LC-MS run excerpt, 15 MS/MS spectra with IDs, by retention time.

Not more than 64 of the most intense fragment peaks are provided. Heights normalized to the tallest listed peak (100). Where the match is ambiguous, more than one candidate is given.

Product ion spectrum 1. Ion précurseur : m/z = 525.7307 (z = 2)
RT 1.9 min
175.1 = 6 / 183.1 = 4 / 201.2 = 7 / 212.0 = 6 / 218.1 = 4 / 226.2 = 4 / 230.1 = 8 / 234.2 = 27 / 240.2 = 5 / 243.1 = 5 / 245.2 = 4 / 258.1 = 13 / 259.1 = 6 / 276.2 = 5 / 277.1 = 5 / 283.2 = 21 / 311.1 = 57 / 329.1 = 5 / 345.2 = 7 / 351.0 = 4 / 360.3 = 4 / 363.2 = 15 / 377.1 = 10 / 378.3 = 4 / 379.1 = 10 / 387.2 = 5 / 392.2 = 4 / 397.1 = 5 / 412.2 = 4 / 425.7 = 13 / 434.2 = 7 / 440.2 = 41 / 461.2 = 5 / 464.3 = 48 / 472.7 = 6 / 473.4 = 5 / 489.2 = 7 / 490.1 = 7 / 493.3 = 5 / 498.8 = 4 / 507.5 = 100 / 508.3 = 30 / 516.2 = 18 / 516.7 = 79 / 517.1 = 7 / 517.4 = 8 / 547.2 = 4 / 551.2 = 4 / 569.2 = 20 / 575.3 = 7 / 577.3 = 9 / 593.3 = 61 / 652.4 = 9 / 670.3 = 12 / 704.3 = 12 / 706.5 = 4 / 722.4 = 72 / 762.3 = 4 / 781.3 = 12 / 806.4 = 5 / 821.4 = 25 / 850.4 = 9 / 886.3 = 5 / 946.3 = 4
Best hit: EAGAEETESK (prob. 0.99)
Fragment assignments: 183.1: b2-H2O; 201.2: b2; 230.1: a3; 234.2: y2; 240.2: b3-H2O; 258.1: b3; 311.1: b4-H2O; 329.1: b4; 345.2: y3-H2O; 363.2: y3; 425.7: y8++; 440.2: b5-H2O; 464.3: y4; 516.7: prec-H2O++; 569.2: b6-H2O; 575.3: y5-H2O; 593.3: y5; 670.3: b7-H2O; 704.3: y6-H2O; 722.4: y6; 850.4: y8; 886.3: b9-H2O

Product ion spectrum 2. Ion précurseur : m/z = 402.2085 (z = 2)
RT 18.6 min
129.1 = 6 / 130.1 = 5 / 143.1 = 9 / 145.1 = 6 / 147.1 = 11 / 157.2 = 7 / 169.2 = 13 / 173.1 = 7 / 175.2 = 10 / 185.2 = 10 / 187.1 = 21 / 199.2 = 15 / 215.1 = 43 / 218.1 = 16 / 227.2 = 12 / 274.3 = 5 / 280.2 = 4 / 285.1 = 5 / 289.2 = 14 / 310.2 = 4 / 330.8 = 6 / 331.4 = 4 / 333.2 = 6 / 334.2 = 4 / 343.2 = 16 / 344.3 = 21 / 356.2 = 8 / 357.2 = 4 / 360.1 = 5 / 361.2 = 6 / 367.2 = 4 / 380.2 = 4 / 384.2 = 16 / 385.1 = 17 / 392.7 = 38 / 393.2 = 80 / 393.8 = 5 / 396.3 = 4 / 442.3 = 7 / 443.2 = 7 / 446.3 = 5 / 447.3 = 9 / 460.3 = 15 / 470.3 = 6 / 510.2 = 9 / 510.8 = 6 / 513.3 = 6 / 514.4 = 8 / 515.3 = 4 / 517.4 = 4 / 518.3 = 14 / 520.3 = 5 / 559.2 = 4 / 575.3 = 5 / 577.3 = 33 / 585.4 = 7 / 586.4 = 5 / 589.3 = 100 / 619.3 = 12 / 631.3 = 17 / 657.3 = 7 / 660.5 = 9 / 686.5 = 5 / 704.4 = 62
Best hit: VDEEIAK (prob. 0.99)
Fragment assignments: 129.1: y1-H2O; 147.1: y1; 187.1: a2; 215.1: b2; 218.1: y2; 331.4: y3; 344.3: b3; 393.2: prec-H2O++; 442.3: y4-H2O; 460.3: y4; 589.3: y5; 657.3: b6; 704.4: y6

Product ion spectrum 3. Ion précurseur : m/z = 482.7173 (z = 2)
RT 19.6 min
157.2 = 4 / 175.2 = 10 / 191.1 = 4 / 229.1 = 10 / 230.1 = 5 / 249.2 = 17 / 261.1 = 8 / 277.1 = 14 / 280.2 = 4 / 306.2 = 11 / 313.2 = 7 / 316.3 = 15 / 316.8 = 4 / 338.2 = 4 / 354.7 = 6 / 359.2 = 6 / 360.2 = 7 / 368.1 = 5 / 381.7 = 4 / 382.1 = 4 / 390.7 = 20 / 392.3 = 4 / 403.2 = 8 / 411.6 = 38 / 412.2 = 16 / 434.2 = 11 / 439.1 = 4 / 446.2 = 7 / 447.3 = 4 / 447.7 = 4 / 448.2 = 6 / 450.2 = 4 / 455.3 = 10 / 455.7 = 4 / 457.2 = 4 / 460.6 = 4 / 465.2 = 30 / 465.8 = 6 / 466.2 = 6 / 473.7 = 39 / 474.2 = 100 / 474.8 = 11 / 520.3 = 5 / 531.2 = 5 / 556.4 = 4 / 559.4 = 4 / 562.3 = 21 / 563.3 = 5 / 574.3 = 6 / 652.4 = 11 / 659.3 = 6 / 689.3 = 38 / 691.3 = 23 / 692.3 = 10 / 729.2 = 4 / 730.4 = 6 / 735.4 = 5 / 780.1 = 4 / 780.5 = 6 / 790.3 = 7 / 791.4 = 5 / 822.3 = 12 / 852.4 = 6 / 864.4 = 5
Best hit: AAMEQQMR (prob. 0.99)
Fragment assignments: 157.2: y1-H2O; 175.2: y1; 306.2: y2; 403.2: b4; 411.6: y6++; 434.2: y3; 473.7: prec-H2O++; 531.2: b5; 562.3: y4; 563.3: y4 isotope; 659.3: b6; 691.3: y5; 692.3: y5 isotope; 790.3: b7; 822.3: y6

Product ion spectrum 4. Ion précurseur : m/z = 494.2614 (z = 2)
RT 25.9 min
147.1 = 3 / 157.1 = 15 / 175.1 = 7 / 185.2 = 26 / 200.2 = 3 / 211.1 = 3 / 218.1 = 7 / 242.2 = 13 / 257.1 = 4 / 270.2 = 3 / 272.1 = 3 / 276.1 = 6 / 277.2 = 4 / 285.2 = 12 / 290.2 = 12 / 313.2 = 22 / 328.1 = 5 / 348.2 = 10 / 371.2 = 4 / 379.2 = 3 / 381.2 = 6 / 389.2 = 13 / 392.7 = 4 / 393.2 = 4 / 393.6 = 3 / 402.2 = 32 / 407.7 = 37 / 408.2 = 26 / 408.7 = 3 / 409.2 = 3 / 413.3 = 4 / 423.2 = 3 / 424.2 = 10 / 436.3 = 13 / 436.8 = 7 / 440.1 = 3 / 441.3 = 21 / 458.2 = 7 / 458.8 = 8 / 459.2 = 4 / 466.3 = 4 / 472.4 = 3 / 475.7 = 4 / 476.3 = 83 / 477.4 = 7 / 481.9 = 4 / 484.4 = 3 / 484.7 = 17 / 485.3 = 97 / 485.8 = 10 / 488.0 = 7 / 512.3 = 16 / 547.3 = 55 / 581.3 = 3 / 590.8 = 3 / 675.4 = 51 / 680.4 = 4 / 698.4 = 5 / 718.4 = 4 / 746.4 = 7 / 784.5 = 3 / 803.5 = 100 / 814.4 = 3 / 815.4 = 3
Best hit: ALGAQASVDR (prob. 0.99)
Fragment assignments: 157.1: a2 or y1-H2O; 175.1: y1; 185.2: b2; 242.2: b3; 285.2: a4; 290.2: y2; 313.2: b4; 371.2: y3-H2O; 389.2: y3; 402.2: y8++; 413.3: a5; 424.2: b5-NH3; 441.3: b5; 458.2: y4-H2O; 476.3: y4; 477.4: y4 isotope; 485.3: prec-H2O++; 512.3: b6; 547.3: y5; 581.3: b7-H2O; 675.4: y6; 680.4: b8-H2O; 698.4: b8; 746.4: y7; 803.5: y8

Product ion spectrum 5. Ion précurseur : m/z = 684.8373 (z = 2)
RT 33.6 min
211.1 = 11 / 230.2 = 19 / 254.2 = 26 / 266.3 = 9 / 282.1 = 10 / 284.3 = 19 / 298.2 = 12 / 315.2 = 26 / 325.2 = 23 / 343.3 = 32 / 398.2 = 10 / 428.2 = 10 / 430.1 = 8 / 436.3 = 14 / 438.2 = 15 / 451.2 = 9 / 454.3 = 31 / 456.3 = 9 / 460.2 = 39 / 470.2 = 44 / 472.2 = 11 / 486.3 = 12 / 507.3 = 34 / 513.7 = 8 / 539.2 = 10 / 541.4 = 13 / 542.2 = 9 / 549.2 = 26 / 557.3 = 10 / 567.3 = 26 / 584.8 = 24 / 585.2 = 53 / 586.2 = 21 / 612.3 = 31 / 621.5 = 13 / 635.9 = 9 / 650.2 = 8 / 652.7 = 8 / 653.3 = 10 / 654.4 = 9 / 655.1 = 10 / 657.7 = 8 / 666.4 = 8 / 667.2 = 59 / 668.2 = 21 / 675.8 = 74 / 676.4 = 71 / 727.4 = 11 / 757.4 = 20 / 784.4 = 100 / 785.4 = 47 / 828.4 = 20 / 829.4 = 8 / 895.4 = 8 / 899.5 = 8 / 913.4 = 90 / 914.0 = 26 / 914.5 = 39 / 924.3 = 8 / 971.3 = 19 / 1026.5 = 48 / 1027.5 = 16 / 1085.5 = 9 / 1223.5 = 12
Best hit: LSAALEGDAAGEHK (prob. 0.99)
Fragment assignments: 254.2: b3-H2O; 284.3: y2; 315.2: a4; 325.2: b4-H2O; 343.3: b4; 428.2: a5; 438.2: b5-H2O; 456.3: b5; 470.2: y4; 513.7: y10++; 541.4: y5; 549.2: y11++; 557.3: a6; 567.3: b6-H2O; 584.8: y12++; 585.2: b6; 586.2: b6 isotope; 612.3: y6; 675.8: prec-H2O++; 727.4: y7; 757.4: b8; 784.4: y8; 785.4: y8 isotope; 828.4: b9; 829.4: b9 isotope; 895.4: y9-H2O; 899.5: b10; 913.4: y9; 1026.5: y10; 1027.5: y10 isotope; 1085.5: b12

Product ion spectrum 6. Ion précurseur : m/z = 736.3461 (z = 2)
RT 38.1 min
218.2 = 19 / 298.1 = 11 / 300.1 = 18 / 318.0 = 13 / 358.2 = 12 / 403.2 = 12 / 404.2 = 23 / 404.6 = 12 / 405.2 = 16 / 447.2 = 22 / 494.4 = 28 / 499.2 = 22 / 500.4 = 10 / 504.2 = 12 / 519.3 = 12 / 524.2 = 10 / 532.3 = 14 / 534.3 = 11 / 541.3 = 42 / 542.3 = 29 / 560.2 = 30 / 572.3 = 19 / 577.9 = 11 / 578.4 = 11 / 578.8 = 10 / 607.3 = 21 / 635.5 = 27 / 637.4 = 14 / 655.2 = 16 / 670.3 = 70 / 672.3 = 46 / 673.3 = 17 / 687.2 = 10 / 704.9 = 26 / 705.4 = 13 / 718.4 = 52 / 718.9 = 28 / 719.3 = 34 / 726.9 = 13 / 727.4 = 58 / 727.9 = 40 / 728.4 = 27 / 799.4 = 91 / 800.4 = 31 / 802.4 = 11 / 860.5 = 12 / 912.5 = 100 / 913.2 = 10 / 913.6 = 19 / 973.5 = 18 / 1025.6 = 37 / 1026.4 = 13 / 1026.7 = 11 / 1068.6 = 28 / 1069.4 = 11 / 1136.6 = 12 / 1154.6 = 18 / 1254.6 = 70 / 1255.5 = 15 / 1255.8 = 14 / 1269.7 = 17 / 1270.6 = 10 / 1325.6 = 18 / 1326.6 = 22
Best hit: TTDELLEEHGEAK (prob. 0.99)
Fragment assignments: 218.2: y2; 300.1: b3-H2O; 318.0: b3; 404.2: y4; 447.2: b4; 532.3: a5; 541.3: y5; 560.2: b5; 577.9: y10++; 635.5: y11++; 670.3: y6; 727.4: prec-H2O++; 799.4: y7; 800.4: y7 isotope; 802.4: b7; 912.5: y8; 1025.6: y9; 1026.4: y9 isotope; 1068.6: b9; 1069.4: b9 isotope; 1154.6: y10; 1254.6: b11; 1255.5: b11 isotope; 1269.7: y11; 1270.6: y11 isotope; 1325.6: b12

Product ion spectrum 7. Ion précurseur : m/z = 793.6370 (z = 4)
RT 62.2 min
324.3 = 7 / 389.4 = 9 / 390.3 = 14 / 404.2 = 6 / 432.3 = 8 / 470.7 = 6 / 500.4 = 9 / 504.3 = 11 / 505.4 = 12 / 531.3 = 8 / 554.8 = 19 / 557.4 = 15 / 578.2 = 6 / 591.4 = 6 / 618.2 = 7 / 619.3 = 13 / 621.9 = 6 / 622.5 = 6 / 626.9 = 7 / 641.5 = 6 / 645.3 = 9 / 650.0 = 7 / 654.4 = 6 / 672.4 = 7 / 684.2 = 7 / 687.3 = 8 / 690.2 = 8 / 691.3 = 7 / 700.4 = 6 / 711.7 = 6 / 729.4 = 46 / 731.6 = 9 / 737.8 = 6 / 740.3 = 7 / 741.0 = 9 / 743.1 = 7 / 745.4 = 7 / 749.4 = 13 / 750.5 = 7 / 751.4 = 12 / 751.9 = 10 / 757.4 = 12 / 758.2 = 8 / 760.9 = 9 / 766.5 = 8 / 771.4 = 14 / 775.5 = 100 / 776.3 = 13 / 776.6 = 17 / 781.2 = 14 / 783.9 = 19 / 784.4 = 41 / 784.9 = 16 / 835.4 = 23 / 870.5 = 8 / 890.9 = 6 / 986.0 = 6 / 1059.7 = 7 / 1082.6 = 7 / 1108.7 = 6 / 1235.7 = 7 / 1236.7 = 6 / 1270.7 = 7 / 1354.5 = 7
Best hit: QEESRIEDITDGEPAGASSAEPPKPPPPAAK (prob. 0.90)
Fragment assignments: 500.4: y10++; 557.4: y18+++; 729.4: y23+++; 751.4: y16++; 835.4: y18++; 986.0: y21++; 1082.6: b9-H2O

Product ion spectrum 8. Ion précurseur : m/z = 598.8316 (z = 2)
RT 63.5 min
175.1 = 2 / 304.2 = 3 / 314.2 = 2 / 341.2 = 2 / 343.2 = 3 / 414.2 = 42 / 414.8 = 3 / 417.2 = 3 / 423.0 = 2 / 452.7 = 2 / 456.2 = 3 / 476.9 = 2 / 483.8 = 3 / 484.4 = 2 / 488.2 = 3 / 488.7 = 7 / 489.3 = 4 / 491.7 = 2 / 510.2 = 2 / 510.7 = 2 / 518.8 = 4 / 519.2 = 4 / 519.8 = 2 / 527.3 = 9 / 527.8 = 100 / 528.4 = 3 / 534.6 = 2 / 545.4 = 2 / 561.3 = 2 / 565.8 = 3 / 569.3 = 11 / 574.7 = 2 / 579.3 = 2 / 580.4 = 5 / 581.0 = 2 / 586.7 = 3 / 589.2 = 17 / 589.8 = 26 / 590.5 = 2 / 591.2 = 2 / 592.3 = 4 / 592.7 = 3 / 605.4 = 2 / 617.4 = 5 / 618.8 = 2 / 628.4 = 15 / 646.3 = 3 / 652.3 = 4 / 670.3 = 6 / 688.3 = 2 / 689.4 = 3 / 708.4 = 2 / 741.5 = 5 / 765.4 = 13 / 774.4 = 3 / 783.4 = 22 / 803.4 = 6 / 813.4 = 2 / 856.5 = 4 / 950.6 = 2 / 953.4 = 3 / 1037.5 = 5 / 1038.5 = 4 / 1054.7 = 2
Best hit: AAPTDLTIPAAR (prob. 0.99)
Fragment assignments: 341.2: b4; 414.2: y4; 456.2: b5; 527.3: y5; 527.8: y10++; 569.3: b6; 589.8: prec-H2O++; 628.4: y6; 652.3: b7-H2O; 670.3: b7; 741.5: y7; 765.4: b8-H2O; 783.4: b8; 856.5: y8; 1037.5: y10-NH3; 1038.5: y10-NH3 isotope; 1054.7: y10

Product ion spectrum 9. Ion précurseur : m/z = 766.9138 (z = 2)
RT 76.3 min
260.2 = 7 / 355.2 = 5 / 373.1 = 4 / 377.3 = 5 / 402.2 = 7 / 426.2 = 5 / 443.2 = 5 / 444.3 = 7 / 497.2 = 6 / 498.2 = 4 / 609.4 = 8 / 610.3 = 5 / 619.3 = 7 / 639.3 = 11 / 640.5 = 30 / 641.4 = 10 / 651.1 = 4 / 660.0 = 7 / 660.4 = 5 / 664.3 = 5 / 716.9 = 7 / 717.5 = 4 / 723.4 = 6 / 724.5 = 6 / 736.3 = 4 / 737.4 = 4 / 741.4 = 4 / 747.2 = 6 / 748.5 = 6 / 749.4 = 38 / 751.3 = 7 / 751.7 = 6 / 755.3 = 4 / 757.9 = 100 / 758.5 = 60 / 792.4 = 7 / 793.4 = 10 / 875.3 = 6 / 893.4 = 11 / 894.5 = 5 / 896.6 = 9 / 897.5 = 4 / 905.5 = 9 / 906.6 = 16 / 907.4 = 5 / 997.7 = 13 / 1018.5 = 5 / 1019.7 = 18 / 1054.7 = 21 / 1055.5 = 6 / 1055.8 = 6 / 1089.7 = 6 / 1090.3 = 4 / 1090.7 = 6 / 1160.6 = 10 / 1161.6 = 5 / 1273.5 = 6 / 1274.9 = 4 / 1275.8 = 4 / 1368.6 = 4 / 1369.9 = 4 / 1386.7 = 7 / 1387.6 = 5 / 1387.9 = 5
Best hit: VDTYGTQQPVALLK (prob. 0.99)
Fragment assignments: 260.2: y2; 426.2: y4-H2O; 444.3: y4; 619.3: b6-H2O; 640.5: y6; 641.4: y6 isotope; 660.0: y12++; 717.5: y13++; 747.2: b7-H2O; 757.9: prec-H2O++; 893.4: b8; 894.5: b8 isotope; 896.6: y8; 897.5: y8 isotope; 997.7: y9; 1054.7: y10; 1089.7: b10; 1160.6: b11; 1161.6: b11 isotope; 1273.5: b12; 1386.7: b13; 1387.6: b13 isotope

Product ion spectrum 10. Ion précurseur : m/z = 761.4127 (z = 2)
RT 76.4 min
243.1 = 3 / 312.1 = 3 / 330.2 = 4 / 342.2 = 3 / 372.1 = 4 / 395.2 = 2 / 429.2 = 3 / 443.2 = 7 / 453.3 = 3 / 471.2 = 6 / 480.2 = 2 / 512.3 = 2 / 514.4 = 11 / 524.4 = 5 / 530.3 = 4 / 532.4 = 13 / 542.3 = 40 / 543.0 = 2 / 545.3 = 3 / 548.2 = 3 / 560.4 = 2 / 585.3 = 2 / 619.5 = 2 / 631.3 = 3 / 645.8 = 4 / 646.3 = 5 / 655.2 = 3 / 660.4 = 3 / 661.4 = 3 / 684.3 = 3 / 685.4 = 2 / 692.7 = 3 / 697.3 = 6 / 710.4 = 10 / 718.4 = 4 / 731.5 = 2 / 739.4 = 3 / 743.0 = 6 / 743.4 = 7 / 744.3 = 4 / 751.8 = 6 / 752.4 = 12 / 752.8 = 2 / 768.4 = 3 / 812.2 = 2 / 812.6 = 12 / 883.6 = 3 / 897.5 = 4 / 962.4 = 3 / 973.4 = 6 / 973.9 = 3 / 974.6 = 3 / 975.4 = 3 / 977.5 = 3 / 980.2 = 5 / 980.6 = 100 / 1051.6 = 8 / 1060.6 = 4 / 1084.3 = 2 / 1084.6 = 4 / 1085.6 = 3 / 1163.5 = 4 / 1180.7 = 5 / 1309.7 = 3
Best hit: VLEEAPAPAVDAALR (prob. 0.99)
Fragment assignments: 443.2: a4; 453.3: b4-H2O; 471.2: b4; 514.4: a5; 524.4: b5-H2O; 542.3: b5; 545.3: y5; 710.4: b7; 752.4: prec-H2O++; 812.6: y8; 883.6: y9; 977.5: b10; 980.6: y10; 1051.6: y11; 1180.7: y12; 1309.7: y13

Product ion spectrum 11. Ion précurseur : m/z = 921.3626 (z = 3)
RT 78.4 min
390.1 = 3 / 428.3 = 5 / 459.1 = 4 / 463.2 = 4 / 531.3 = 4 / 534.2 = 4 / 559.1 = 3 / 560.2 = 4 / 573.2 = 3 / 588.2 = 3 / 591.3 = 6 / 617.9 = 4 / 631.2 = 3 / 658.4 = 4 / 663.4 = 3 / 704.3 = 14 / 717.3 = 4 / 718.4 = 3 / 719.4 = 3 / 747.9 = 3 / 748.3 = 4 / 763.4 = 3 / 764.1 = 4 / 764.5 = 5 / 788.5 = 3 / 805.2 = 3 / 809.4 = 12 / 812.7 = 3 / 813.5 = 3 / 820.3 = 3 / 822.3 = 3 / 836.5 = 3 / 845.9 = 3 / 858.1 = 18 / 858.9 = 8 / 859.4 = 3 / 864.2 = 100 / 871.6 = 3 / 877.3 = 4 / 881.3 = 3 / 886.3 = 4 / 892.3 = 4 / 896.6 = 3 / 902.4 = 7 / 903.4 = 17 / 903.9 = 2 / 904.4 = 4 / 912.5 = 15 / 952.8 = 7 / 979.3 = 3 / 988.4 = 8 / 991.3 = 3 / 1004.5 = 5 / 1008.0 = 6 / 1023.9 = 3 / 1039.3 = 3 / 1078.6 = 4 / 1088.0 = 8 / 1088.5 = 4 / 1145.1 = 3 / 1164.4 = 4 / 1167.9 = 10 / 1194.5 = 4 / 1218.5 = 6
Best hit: GDPGTC[+57.0215]C[+57.0215]GSVNMQSFC[+57.0215]C[+57.0215]PHFSTGAK (prob. 0.99)
Fragment assignments: 428.3: b5; 463.2: y5; 588.2: b6; 748.3: b7; 805.2: b8; 858.1: y23-H2O+++; 864.2: y23+++; 886.3: y15++; 892.3: b9; 991.3: b10; 1004.5: y9; 1008.0: y18++; 1088.0: y19++; 1164.4: y10; 1167.9: y20++

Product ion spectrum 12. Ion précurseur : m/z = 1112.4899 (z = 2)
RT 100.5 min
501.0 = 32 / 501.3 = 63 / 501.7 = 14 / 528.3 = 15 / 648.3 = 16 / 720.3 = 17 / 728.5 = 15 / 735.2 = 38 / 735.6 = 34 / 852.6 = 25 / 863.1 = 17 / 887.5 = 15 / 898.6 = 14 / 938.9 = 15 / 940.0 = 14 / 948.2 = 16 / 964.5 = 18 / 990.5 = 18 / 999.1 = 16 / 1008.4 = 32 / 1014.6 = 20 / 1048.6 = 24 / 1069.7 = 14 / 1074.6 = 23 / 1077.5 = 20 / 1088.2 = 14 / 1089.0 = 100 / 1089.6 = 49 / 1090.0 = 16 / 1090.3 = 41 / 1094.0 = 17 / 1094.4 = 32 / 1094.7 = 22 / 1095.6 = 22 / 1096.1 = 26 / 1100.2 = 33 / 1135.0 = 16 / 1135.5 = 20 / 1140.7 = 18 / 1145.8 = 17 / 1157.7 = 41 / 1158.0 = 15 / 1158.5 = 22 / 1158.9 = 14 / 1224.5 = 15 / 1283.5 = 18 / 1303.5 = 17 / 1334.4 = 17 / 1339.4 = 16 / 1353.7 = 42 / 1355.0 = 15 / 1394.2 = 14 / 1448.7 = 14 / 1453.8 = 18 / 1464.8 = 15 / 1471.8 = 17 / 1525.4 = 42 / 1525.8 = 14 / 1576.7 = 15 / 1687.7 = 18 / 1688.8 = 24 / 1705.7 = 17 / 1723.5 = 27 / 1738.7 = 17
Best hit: LFSTSYGEDESSWSFPAASR (prob. 0.99)
Fragment assignments: 501.3: y5; 648.3: y6; 735.2: y7; 938.9: y17++; 990.5: y9-H2O; 1008.4: y9; 1077.5: y10-H2O; 1224.5: y11; 1303.5: b12; 1339.4: y12; 1525.4: y14; 1576.7: b14; 1688.8: y15; 1705.7: b15-H2O; 1723.5: b15

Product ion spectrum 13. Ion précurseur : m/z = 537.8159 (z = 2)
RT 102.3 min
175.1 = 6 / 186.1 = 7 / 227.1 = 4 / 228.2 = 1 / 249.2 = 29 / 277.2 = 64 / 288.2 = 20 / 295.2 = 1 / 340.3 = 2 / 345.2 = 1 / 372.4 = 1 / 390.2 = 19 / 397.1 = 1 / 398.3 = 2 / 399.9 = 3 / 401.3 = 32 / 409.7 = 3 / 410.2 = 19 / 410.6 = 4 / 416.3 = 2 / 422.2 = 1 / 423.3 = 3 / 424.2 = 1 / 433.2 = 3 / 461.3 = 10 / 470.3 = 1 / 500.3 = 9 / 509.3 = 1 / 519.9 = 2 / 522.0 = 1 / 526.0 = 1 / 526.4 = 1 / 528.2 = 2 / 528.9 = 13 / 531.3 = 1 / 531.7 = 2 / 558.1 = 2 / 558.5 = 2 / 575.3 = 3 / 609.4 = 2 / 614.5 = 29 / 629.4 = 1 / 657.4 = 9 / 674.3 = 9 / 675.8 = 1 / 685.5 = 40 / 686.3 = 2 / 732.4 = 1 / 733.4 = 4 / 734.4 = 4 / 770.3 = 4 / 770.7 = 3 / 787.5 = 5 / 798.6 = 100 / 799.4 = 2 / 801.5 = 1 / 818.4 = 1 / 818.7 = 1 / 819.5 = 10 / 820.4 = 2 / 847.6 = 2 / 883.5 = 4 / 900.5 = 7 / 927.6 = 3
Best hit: FELANVLLR (prob. 0.99)
Fragment assignments: 175.1: y1; 249.2: a2; 277.2: b2; 288.2: y2; 390.2: b3; 399.9: y7++; 401.3: y3; 433.2: a4; 461.3: b4; 500.3: y4; 528.9: prec-H2O++; 575.3: b5; 614.5: y5; 657.4: b6-NH3; 674.3: b6; 685.5: y6; 787.5: b7; 798.6: y7; 799.4: y7 isotope; 883.5: b8-NH3; 900.5: b8; 927.6: y8

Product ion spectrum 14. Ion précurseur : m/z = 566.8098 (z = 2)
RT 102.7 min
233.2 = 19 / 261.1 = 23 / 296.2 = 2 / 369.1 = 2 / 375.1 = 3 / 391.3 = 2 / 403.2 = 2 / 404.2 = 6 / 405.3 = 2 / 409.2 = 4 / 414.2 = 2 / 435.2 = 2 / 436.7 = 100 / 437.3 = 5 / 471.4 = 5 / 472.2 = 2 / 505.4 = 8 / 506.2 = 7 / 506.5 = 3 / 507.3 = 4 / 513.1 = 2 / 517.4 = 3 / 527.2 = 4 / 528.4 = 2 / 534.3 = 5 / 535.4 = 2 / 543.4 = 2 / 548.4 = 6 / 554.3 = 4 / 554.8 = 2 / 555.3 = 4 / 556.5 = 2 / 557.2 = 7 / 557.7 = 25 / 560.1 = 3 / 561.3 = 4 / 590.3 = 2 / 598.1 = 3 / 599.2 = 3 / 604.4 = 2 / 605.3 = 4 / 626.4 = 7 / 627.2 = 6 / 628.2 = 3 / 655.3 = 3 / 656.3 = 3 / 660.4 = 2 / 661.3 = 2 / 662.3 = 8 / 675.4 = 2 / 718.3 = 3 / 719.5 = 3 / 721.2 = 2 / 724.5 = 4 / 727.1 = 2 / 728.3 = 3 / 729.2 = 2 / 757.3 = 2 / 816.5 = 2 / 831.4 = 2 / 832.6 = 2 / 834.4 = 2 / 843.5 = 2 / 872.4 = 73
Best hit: FLPLQMLDR (prob. 0.98)
Fragment assignments: 233.2: a2; 261.1: b2; 403.2: y3; 436.7: y7++; 471.4: b4; 534.3: y4; 535.4: y4 isotope; 557.7: prec-H2O++; 662.3: y5; 843.5: b7; 872.4: y7

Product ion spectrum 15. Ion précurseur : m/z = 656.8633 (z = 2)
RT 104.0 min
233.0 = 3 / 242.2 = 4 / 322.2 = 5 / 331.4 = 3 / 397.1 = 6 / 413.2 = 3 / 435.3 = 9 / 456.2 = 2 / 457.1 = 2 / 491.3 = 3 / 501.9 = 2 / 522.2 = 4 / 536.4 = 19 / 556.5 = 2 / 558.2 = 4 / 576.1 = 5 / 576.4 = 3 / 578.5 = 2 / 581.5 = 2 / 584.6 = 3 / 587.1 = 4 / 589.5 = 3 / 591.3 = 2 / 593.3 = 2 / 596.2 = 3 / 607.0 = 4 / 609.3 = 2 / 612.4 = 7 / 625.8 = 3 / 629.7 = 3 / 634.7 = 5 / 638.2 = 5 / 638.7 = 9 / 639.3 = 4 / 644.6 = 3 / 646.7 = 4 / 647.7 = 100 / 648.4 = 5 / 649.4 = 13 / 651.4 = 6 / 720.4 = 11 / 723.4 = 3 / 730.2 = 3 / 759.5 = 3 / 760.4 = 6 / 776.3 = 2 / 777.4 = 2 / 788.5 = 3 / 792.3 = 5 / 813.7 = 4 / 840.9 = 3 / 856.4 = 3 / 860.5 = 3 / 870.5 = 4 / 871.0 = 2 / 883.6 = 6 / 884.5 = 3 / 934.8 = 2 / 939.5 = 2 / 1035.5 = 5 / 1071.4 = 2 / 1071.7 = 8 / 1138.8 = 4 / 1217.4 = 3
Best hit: QLSTYALTLFR (prob. 0.99)
Fragment assignments: 242.2: b2; 322.2: y2; 413.2: b4-NH3; 435.3: y3; 536.4: y4; 593.3: b5; 647.7: prec-H2O++; 649.4: y5; 720.4: y6; 759.5: b7-H2O; 760.4: b7-NH3; 777.4: b7; 860.5: b8-H2O; 883.6: y7; 884.5: y7 isotope; 1071.7: y9

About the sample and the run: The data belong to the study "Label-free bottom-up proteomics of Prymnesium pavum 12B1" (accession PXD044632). Sample organism: Prymnesium parvum. Bottom-up label-free proteomics of the haptophyte alga Prymnesium parvum strain 12B1, aimed at finding tryptic peptides that confirm expression of the putative giant PKZILLA polyketide synthase proteins. One cell pellet was digested and injected three times as technical replicates. Recorded for this sample: strain: 12B1; material: lyophilized cell pellet; extract: tryptic peptides (urea/SDS lysate). Proteins were subjected to digestion with trypsin. Spectra were recorded on Orbitrap Fusion using CID fragmentation. Fragment m/z values are accurate only to about 0.5.